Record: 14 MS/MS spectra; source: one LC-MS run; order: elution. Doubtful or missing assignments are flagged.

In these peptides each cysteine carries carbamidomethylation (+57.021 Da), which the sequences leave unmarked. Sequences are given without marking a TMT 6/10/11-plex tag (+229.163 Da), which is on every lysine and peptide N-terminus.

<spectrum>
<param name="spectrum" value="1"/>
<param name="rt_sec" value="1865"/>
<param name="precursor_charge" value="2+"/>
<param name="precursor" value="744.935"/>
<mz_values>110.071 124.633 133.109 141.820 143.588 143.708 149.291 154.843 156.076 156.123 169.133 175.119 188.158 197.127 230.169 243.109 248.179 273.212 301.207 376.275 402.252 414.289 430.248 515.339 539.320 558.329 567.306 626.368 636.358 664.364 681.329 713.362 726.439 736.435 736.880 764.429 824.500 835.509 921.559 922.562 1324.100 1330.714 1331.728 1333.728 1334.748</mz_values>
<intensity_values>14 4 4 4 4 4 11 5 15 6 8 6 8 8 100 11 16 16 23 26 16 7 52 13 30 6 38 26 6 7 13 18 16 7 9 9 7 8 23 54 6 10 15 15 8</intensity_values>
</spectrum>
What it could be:
* AEHPVVSYK at M+1, probability 99%
Calculated mass: 1486.8550 Da
Bonds covered: 6 of 8
Peak assignments: 110.07: imm. H | 230.17: tag ion | 273.21: a1 | 301.21: b1 | 376.28: y1 | 402.25: a2 | 430.25: b2 | 567.31: b3 | 626.37: y3 | 664.36: b4 | 824.50: y5 | 921.56: y6 | 922.56: y6 isotope

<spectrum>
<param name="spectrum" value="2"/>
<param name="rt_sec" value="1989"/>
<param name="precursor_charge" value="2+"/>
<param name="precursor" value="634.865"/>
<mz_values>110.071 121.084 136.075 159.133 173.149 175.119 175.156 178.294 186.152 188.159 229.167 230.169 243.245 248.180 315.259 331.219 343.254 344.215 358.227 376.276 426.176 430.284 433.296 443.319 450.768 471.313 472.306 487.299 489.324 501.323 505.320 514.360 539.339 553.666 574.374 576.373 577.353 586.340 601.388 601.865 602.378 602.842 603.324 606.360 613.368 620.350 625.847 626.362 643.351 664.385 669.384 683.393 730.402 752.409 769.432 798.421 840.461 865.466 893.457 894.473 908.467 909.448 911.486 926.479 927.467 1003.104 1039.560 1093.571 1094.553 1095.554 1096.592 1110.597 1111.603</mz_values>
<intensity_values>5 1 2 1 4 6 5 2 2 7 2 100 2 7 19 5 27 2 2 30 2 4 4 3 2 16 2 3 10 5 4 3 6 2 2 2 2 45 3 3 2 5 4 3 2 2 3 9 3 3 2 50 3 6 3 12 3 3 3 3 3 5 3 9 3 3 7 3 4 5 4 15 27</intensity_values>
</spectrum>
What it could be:
* IQN[+0.9840]GSYK, probability 99%
Calculated mass: 1267.7178 Da
Bonds covered: 5 of 6
Peak assignments: 136.08: imm. Y | 230.17: tag ion | 315.26: a1 | 343.25: b1 | 376.28: y1 | 443.32: a2 | 471.31: b2 | 539.34: y2 | 586.34: b3 | 683.39: y4 | 798.42: y5 | 865.47: a6 | 893.46: b6 | 908.47: y6-H2O | 909.45: y6-NH3 | 926.48: y6

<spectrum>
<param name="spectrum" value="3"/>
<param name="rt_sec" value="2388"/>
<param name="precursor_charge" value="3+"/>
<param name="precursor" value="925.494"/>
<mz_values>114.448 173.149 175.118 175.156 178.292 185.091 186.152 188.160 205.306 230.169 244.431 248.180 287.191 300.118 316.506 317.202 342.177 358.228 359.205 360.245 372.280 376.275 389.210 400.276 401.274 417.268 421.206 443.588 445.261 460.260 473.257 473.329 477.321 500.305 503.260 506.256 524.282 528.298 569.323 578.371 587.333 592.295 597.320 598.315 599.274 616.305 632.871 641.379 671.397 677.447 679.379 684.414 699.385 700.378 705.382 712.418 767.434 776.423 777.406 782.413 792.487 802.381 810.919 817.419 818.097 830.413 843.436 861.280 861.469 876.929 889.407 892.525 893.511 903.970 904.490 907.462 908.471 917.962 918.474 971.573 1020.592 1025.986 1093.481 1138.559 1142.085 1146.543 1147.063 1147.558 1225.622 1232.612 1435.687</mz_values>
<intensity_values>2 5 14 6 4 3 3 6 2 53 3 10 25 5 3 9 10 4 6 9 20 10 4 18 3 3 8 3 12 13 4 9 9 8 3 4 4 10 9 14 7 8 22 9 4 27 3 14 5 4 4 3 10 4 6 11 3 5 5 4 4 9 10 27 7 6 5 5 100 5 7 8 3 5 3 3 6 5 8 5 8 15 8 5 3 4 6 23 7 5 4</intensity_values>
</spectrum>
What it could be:
* TEHPM[+15.9949]IGTTNQGQIQTNVTTK at M+1, probability 85%
Calculated mass: 2772.4482 Da
Bonds covered: 10 of 20
Protein's organism: Mus musculus
Peak assignments: 230.17: tag ion | 376.28: y1 | 421.21: b5++ | 460.26: b2 | 477.32: y2 | 506.26: b7++ | 569.32: a3 | 578.37: y3 | 597.32: b3 | 677.45: y4 | 777.41: b5-CH4SO | 892.53: y6 | 1020.59: y7

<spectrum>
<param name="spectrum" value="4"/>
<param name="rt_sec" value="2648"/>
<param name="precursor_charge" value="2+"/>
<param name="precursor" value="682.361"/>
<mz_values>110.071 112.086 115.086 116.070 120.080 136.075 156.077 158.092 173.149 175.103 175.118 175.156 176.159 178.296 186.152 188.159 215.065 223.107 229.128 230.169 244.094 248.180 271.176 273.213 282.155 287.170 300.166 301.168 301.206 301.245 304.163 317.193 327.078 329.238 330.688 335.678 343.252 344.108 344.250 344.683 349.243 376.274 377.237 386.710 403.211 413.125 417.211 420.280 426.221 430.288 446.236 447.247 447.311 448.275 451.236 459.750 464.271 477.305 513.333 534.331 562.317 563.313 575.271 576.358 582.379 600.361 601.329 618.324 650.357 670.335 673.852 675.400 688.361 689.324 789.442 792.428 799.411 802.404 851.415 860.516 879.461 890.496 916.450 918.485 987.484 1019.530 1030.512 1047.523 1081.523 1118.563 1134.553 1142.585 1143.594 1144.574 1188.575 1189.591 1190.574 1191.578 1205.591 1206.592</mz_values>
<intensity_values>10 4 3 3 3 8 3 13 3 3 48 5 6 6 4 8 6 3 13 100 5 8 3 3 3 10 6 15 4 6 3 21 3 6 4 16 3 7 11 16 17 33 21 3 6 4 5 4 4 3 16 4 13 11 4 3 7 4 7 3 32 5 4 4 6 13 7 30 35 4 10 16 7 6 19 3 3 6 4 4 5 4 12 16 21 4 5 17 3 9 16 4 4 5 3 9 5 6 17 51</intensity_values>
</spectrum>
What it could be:
* FANLNEQ[+0.9840]AAR, probability 99%
Calculated mass: 1362.7095 Da
Bonds covered: 9 of 9
Peak assignments: 112.09: imm. R-NH3 | 120.08: imm. F | 158.09: y1-NH3 | 175.12: y1 | 229.13: y2-NH3 | 230.17: tag ion | 300.17: y3-NH3 | 317.19: y3 | 349.24: a1 | 377.24: b1 | 420.28: a2 | 446.24: y4 | 448.28: b2 | 562.32: b3 | 575.27: y5 | 673.85: precursor-NH3++ | 675.40: b4 | 689.32: y6 | 789.44: b5 | 802.40: y7 | 890.50: a6 | 916.45: y8 | 918.49: b6 | 987.48: y9 | 1019.53: a7 | 1047.52: b7 | 1118.56: b8 | 1189.59: b9

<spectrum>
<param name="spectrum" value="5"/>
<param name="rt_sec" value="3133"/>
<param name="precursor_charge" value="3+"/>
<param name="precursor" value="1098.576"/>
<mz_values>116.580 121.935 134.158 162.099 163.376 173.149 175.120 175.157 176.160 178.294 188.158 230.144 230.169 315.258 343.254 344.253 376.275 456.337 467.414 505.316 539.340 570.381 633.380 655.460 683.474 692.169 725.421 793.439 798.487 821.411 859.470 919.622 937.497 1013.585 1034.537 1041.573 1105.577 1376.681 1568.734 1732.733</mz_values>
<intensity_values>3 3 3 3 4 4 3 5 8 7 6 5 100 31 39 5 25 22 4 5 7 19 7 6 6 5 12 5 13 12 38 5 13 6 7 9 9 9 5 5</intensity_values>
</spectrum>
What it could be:
* IINLDNESQTTSSSNNEKPEQEK at M+1, probability 85%
Calculated mass: 3291.7039 Da
Bonds covered: 9 of 22
Protein's organism: Mus musculus
Peak assignments: 230.17: tag ion | 315.26: a1 | 343.25: b1 | 376.28: y1 | 456.34: b2 | 505.32: y2 | 570.38: b3 | 633.38: y3 | 798.49: b5 | 859.47: y5 | 1013.59: a7 | 1041.57: b7

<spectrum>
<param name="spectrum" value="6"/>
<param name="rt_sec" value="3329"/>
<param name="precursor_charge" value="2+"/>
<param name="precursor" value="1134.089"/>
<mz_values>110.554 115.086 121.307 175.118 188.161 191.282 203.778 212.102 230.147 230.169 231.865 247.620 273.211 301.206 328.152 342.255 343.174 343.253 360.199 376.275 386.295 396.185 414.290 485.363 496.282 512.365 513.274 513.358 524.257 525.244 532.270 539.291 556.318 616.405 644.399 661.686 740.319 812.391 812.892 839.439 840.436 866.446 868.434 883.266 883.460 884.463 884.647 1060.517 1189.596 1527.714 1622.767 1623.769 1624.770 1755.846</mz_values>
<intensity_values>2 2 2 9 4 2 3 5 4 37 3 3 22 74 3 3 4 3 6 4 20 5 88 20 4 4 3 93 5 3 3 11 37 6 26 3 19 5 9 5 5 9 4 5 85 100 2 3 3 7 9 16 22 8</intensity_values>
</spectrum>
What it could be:
* ALVMPPNSQTDPTEPVGGAR at M+1, probability 90%
Calculated mass: 2265.1626 Da
Bonds covered: 8 of 19
Protein's organism: Mus musculus
Peak assignments: 175.12: y1 | 212.10: int. PN | 230.17: tag ion | 273.21: a1 | 301.21: b1 | 328.15: int. PTE | 343.17: y4-NH3 | 360.20: y4 | 386.30: a2 | 396.19: int. PPNS | 414.29: b2 | 485.36: a3 | 513.36: b3 | 539.29: y6-NH3 | 556.32: y6 | 616.41: a4 | 644.40: b4 | 883.46: y9 | 884.46: y9 isotope | 1622.77: y16 | 1623.77: y16 isotope | 1624.77: y16 2nd isotope

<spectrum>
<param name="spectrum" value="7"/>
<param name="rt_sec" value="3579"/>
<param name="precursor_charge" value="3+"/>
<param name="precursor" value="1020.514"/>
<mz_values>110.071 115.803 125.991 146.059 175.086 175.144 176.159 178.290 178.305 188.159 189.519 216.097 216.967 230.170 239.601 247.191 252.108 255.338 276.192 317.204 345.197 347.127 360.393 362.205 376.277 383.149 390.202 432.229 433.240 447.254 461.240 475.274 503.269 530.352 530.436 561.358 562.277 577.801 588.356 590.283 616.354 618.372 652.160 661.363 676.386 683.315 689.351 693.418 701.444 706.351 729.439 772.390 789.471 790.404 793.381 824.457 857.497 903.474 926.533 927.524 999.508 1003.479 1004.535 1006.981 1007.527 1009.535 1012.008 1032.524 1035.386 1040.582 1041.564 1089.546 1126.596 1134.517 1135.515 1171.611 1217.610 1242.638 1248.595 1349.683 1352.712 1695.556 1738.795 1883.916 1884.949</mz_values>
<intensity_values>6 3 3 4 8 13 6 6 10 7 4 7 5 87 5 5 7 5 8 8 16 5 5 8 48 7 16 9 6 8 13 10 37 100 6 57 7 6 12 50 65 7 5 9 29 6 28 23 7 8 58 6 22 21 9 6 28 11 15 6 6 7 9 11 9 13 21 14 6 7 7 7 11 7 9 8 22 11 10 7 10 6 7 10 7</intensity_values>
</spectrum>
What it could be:
* DSALIQM[+15.9949]ADGNQSQLAMNHLN[+0.9840]GQK, probability 99%
Calculated mass: 3058.5218 Da
Bonds covered: 14 of 23
Peak assignments: 110.07: imm. H | 230.17: tag ion | 317.20: a1 | 345.20: b1 | 376.28: y1 | 383.15: int. MNH | 432.23: b2 | 475.27: a3 | 503.27: b3 | 561.36: y3 | 577.80: y8-NH3++ | 588.36: a4 | 616.35: b4 | 676.39: y4 | 701.44: a5 | 729.44: b5 | 789.47: y5 | 857.50: b6 | 926.53: y6 | 1004.54: b7 | 1040.58: y7 | 1126.60: b9-CH4SO | 1171.61: y8

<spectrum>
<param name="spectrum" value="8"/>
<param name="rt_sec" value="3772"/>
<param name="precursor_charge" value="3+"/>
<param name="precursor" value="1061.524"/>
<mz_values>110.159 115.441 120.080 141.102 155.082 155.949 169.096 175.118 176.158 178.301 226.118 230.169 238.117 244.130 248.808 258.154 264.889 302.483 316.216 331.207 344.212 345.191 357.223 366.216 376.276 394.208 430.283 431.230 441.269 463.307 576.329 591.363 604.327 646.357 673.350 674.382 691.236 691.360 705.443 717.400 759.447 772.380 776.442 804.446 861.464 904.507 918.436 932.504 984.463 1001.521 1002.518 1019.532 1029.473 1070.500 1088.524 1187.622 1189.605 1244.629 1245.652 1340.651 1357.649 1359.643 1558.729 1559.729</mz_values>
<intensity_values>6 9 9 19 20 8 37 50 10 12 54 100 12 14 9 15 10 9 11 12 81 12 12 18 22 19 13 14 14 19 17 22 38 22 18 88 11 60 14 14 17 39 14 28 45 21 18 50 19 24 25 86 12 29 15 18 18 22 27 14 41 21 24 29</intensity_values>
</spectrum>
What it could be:
* NPYSLGASPAGPAFGGSPATSM[+15.9949]EDASEVIR at M+1, probability 85%
Calculated mass: 3180.5236 Da
Bonds covered: 12 of 29
Protein's organism: Mus musculus
Peak assignments: 120.08: imm. F | 141.10: int. PA-CO | 155.08: int. GP | 169.10: int. PA | 175.12: y1 | 226.12: int. PAG | 230.17: tag ion | 316.22: a1 | 344.21: b1 | 394.21: int. PAGPA | 441.27: b2 | 576.33: a3 | 604.33: b3 | 673.35: b4-H2O | 674.38: y6 | 691.36: b4 | 772.38: y7-NH3 | 804.45: b5 | 861.46: b6 | 904.51: a7 | 932.50: b7 | 1001.52: b8-H2O | 1002.52: b8-NH3 | 1019.53: b8 | 1088.52: y10-CH4SO | 1187.62: b10 | 1244.63: b11 | 1357.65: y13-CH4SO | 1558.73: y16-CH4SO | 1559.73: y16-CH4SO isotope

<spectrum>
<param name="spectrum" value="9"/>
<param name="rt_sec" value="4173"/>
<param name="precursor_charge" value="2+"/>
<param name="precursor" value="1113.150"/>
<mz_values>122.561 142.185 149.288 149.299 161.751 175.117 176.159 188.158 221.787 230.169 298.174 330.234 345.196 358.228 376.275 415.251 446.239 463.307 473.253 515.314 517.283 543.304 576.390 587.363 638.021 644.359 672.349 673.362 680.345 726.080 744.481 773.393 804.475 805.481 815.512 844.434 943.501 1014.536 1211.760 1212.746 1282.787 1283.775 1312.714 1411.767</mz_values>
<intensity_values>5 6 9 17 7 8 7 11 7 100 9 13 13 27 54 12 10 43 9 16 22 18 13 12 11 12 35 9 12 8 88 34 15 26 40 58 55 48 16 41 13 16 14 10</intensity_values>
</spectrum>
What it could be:
* QGQETAVAPSLVAPALSK, probability 99%
Calculated mass: 2224.2833 Da
Bonds covered: 13 of 17
Protein's organism: Mus musculus
Peak assignments: 230.17: tag ion | 298.17: int. PSL | 330.23: a1 | 358.23: b1 | 376.28: y1 | 415.25: b2 | 463.31: y2 | 515.31: a3 | 543.30: b3 | 576.39: y3 | 644.36: a4 | 672.35: b4 | 744.48: y5 | 773.39: b5 | 815.51: y6 | 844.43: b6 | 943.50: b7 | 1014.54: b8 | 1211.76: y10 | 1282.79: y11

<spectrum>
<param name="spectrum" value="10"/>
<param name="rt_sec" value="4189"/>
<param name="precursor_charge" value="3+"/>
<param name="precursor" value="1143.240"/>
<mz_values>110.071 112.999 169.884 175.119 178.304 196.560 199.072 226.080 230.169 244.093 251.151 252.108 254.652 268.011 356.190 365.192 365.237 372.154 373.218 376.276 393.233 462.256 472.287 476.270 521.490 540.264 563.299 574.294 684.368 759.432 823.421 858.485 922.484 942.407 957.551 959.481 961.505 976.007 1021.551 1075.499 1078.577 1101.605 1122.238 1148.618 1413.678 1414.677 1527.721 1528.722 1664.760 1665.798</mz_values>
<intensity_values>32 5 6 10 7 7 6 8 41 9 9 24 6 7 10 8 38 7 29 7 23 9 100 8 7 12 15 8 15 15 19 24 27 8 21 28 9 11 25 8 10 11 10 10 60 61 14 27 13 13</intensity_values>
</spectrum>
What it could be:
* YM[+15.9949]SPVVVGSLNEQLHNPELDTSSPDVPTR at M+1, probability 80%
* YM[+15.9949]SPVVVGSLN[+0.9840]EQLHNPELDTSSPDVPTR, probability 15%
A deamidated peptide is hard to tell from a heavier isotope of the unmodified one.
Protein's organism: Mus musculus
Peak assignments, assuming the first: 110.07: imm. H | 175.12: y1 | 226.08: int. NE-H2O | 230.17: tag ion | 244.09: int. NE | 251.15: int. LH | 252.11: int. HN | 356.19: y3-NH3 | 365.19: int. LHN | 365.24: a1 | 373.22: y3 | 393.23: b1 | 472.29: y4 | 476.27: b2-CH4SO | 540.26: b2 | 563.30: b3-CH4SO | 684.37: y6 | 823.42: b5 | 858.49: b6-CH4SO | 922.48: b6 | 957.55: b7-CH4SO | 959.48: y9 | 1021.55: b7 | 1078.58: b8 | 1101.61: b9-CH4SO | 1413.68: y13 | 1414.68: y13 isotope | 1527.72: y14 | 1528.72: y14 isotope

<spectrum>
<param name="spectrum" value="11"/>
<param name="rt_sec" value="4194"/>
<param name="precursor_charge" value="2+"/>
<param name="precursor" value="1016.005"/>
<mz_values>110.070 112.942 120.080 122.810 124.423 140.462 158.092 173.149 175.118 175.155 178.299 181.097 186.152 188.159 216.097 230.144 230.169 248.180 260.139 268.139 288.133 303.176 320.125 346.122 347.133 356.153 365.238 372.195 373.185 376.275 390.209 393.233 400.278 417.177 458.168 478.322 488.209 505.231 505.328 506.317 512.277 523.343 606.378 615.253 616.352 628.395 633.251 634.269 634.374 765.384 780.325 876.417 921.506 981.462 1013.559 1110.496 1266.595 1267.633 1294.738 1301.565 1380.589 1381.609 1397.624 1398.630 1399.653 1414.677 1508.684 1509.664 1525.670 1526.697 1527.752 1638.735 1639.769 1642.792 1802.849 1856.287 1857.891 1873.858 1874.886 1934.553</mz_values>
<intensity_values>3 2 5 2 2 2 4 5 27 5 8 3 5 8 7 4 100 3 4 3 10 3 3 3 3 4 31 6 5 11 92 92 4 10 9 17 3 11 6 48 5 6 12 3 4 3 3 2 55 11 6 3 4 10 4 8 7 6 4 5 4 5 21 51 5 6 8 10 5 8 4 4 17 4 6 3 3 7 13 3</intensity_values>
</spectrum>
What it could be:
* YIQPW[+3.9949]ESEFIDSQR, probability 90%
Calculated mass: 2029.9948 Da
Bonds covered: 10 of 13
Peak assignments: 120.08: imm. F | 158.09: y1-NH3 | 175.12: y1 | 216.10: int. SQ | 230.17: tag ion | 260.14: int. PW[+3.9949]-CO | 288.13: int. PW[+3.9949] | 303.18: y2 | 320.13: int. W[+3.9949]E | 346.12: int. ESE | 365.24: a1 | 372.20: y3-H2O | 373.19: y3-NH3 | 390.21: y3 | 393.23: b1 | 417.18: int. PW[+3.9949]E | 478.32: a2 | 488.21: y4-NH3 | 505.23: y4 | 506.32: b2 | 606.38: a3 | 633.25: int. PW[+3.9949]ESE | 634.37: b3 | 765.38: y6 | 876.42: y7-H2O | 921.51: b5 | 981.46: y8 | 1110.50: y9 | 1266.60: b8 | 1380.59: y11-NH3 | 1397.62: y11 | 1525.67: y12

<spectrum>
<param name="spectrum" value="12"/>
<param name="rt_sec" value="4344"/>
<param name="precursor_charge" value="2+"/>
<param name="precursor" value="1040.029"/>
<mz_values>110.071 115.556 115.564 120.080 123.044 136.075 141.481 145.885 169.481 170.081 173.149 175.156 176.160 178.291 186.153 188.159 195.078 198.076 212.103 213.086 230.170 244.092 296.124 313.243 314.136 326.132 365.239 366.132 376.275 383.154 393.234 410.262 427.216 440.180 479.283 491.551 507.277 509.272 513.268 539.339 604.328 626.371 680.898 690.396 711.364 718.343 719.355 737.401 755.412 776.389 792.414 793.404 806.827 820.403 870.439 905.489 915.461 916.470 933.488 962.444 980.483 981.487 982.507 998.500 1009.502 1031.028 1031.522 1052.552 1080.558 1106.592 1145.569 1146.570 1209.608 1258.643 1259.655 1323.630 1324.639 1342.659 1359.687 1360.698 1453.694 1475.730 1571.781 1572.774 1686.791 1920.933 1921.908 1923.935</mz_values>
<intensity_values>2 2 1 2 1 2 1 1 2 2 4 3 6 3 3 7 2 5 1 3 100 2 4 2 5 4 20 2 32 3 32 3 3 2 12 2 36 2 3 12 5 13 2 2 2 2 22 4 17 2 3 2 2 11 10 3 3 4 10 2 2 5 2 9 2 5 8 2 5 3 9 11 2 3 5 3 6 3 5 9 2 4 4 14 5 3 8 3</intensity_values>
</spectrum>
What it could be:
* YNPDTLFQDESYK at M+1, probability 99%
Calculated mass: 2077.0410 Da
Bonds covered: 12 of 12
Peak assignments: 120.08: imm. F | 136.08: imm. Y | 212.10: int. NP | 213.09: int. PD | 230.17: tag ion | 244.09: int. QD | 296.12: int. PDT-H2O | 314.14: int. PDT | 365.24: a1 | 376.28: y1 | 393.23: b1 | 427.22: int. PDTL | 479.28: a2 | 507.28: b2 | 539.34: y2 | 604.33: b3 | 626.37: y3 | 719.36: b4 | 737.40: y4-H2O | 755.41: y4 | 820.40: b5 | 870.44: y5 | 905.49: a6 | 933.49: b6 | 980.48: y6-H2O | 981.49: y6-H2O isotope | 998.50: y6 | 1080.56: b7 | 1145.57: y7 | 1146.57: y7 isotope | 1258.64: y8 | 1259.66: y8 isotope | 1323.63: b9 | 1324.64: b9 isotope | 1359.69: y9 | 1360.70: y9 isotope | 1571.78: y11 | 1572.77: y11 isotope

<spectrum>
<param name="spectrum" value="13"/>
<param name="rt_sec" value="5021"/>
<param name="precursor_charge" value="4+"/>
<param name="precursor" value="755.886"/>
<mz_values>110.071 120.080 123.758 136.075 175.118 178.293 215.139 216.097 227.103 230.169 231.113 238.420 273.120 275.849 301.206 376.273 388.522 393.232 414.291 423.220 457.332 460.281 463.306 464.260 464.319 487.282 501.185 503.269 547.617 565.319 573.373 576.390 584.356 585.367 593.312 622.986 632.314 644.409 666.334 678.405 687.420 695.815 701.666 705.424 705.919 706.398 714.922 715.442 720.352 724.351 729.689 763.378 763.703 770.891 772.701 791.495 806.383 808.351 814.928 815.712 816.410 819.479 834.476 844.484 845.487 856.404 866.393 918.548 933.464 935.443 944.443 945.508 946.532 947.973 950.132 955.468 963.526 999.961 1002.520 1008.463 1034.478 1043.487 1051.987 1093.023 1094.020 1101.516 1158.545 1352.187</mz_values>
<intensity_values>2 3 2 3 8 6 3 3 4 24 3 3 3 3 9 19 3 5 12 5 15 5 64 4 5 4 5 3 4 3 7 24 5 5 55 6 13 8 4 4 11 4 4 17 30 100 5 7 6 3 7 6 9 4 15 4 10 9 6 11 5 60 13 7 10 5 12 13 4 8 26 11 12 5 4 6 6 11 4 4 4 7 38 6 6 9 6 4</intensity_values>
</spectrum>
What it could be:
* YAELLVSQGVVNQPEYEEEISK and a calcium ion in place of two protons (+37.947 Da), position not fixed by the fragments, probability 90%
Peak assignments: 136.08: imm. Y | 216.10: int. SQ | 230.17: tag ion | 273.12: int. SQG | 376.27: y1 | 393.23: b1 | 463.31: y2 | 565.32: a3 | 576.39: y3 | 593.31: b3 | 678.41: a4 | 687.42: y4-H2O | 695.82: y9++ | 705.42: y4 | 706.40: b4 | 808.35: y11-NH3++ | 819.48: b5 | 834.48: y5 | 866.39: y12++ | 918.55: b6 | 935.44: y14-H2O++ | 944.44: y14++ | 945.51: y6-H2O | 963.53: y6 | 999.96: y15-NH3++ | 1008.46: y15++ | 1051.99: y16++ | 1101.52: y17++

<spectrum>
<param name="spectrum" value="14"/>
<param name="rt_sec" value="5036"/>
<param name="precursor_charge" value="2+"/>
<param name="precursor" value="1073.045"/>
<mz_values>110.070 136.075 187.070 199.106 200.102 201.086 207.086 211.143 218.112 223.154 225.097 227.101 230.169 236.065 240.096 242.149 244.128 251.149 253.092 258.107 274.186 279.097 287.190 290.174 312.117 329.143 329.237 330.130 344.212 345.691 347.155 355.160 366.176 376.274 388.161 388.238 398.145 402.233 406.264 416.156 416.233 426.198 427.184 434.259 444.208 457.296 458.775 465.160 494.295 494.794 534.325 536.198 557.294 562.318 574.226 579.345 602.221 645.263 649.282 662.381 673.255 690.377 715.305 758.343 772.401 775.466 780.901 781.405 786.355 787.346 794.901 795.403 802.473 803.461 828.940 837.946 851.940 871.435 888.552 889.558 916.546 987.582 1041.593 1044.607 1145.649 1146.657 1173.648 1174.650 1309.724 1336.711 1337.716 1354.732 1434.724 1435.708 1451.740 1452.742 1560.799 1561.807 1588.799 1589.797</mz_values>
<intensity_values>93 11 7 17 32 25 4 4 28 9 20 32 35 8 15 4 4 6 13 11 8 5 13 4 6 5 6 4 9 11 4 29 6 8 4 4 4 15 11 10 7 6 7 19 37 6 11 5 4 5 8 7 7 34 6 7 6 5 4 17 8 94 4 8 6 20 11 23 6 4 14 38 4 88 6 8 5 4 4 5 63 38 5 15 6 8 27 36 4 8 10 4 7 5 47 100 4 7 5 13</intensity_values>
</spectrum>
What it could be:
* GFQQILAGEYDHLPEQA, probability 99%
Calculated mass: 2144.0741 Da
Bonds covered: 15 of 16
Peak assignments: 110.07: imm. H | 136.08: imm. Y | 187.07: int. GE | 199.11: int. PE-CO | 200.10: y2-H2O | 201.09: y2-NH3 | 211.14: int. LP | 218.11: y2 | 223.15: int. HL-CO | 225.10: int. DH-CO | 227.10: int. PE | 230.17: tag ion | 240.10: int. EQ-H2O | 242.15: int. QI | 251.15: int. HL | 253.09: int. DH | 258.11: int. EQ | 279.10: int. YD | 287.19: b1 | 329.14: y3-H2O | 330.13: y3-NH3 | 347.16: y3 | 355.16: int. PEQ | 366.18: int. DHL | 406.26: a2 | 416.16: int. YDH | 426.20: y4-H2O | 427.18: y4-NH3 | 434.26: b2 | 444.21: y4 | 465.16: int. GEYD | 534.33: a3 | 557.29: y5 | 562.32: b3 | 662.38: a4 | 690.38: b4 | 775.47: a5 | 794.90: b12++ | 803.46: b5 | 888.55: a6 | 889.56: a6 isotope | 916.55: b6 | 987.58: b7 | 1044.61: b8 | 1145.65: a9 | 1146.66: a9 isotope | 1173.65: b9 | 1174.65: b9 isotope | 1336.71: b10 | 1337.72: b10 isotope | 1434.72: b11-NH3 | 1451.74: b11 | 1560.80: a12 | 1588.80: b12

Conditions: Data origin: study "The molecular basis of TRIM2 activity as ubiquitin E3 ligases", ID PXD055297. The study covers Homo sapiens and Mus musculus. Sample details: method: TMT isobaric labelling, high pH reversed-phase fractionation, nanoLC-MS/MS DDA; fraction: fraction 11. Proteins were digested with trypsin. Fragmentation = HCD.